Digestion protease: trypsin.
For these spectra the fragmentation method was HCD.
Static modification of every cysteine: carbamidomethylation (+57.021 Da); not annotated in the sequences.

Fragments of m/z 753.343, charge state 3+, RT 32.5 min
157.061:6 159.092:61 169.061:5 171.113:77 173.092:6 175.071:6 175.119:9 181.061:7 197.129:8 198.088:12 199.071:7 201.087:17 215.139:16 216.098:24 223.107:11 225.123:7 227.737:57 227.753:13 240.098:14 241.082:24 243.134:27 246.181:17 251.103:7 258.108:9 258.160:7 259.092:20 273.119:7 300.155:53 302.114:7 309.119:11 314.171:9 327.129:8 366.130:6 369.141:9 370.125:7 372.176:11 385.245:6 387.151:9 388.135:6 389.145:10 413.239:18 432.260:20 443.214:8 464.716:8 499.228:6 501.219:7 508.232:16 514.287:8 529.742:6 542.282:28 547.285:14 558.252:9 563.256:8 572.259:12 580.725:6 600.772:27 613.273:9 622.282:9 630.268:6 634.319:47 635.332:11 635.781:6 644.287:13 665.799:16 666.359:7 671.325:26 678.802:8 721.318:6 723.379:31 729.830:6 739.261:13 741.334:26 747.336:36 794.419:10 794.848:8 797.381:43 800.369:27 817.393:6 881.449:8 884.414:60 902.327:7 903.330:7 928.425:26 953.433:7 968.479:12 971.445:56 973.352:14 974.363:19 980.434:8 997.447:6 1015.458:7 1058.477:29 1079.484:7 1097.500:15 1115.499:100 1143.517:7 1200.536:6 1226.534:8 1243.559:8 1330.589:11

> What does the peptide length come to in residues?
A total of 20 residues.

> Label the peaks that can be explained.
y2 +VK (246.181), y3 +W (432.260), y4 +D (547.285), y5 +S (634.319), y6 +Y (797.381), y7 +S (884.414), y8 +S (971.445), y9 +S (1058.477), y9 2+ (529.742), y10 +G (1115.499), y10 2+ (558.252), y11 +Q (1243.559), y11 2+ (622.282), y12 +S (1330.589), y12 2+ (665.799), y13 2+ +Q (729.830), b2 +VA (171.113), b3 +E (300.155), b4 +L (413.239), b5 +E (542.282), b6 +E (671.325), b7 +E (800.369), b8 +Q (928.425), b9 +S (1015.458), b10 +Q (1143.517), b11 +G (1200.536), y8-H2O (953.433), y11-NH3 (1226.534), y11-H2O 2+ (613.273), y13-NH3 2+ (721.318), b9-H2O (997.447), a4 (385.245), a5 (514.287), parent-H2O 3+ (747.336), internal SS-H2O (157.061), internal AE-CO (173.092), internal SS (175.071), internal QS-H2O (198.088), internal AE (201.087), internal EL-CO (215.139), internal QS (216.098), internal SY-CO (223.107), internal EL-H2O (225.123), internal EQ-H2O (240.098), internal EE-H2O (241.082), internal EL (243.134), internal SY (251.103), internal EQ (258.108), internal EE (259.092), internal SQG (273.119), internal DW (302.114), internal AEL (314.171), internal YSD (366.130), internal EEQ-H2O (369.141), internal EEE-H2O (370.125), internal ELE (372.176), internal EEQ (387.151), internal EEE (388.135), internal SDW (389.145), internal AELE (443.214), internal ELEE (501.219), imm(W) (159.092)

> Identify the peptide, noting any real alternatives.
VAELEEEQSQGSSSYSDWVK
P(correct): 0.99

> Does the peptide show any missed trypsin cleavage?
The peptide contains none.

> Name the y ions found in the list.
y2, y3, y4, y5, y6, y7, y8, y9, y10, y11, y12 and y13.

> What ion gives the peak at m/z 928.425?
That peak, m/z 928.425, is b8: the first 8 residues (VAELEEEQ), charge 1+.

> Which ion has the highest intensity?
The m/z 1115.499 peak is y10, meaning the last 10 residues (GSSSYSDWVK), charge 1+.